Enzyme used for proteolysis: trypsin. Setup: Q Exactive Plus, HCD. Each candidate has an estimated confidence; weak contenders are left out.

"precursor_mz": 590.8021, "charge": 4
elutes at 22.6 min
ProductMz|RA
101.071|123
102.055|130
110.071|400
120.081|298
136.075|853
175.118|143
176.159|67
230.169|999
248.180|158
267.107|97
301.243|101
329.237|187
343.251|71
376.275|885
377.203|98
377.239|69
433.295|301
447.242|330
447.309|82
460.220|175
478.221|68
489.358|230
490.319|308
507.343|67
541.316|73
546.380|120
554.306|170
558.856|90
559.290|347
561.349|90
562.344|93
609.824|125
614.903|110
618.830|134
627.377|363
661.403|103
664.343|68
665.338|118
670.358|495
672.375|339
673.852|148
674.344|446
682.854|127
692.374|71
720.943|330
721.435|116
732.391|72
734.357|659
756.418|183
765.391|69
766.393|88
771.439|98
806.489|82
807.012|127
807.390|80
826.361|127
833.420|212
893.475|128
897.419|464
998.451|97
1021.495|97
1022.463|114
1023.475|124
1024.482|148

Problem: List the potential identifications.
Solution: (+229.16)-M(+15.99)LEDYVQETIHEHNK(+229.16)
Match confidence: 0.99

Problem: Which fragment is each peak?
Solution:
376.275  y1
490.319  y2
627.377  y3
756.418  y4
893.475  y5
447.242  y5++
554.306  y7++
618.830  y8++
682.854  y9++
732.391  y10++
377.203  b1
734.357  b4
897.419  b5
609.824  y8-H2O++
673.852  y9-H2O++
674.344  y9-NH3++
670.358  b4-CH4SO
833.420  b5-CH4SO
267.107  int. HE
101.071  Q immonium
102.055  E immonium
110.071  H immonium
136.075  Y immonium
230.169  cleaved tag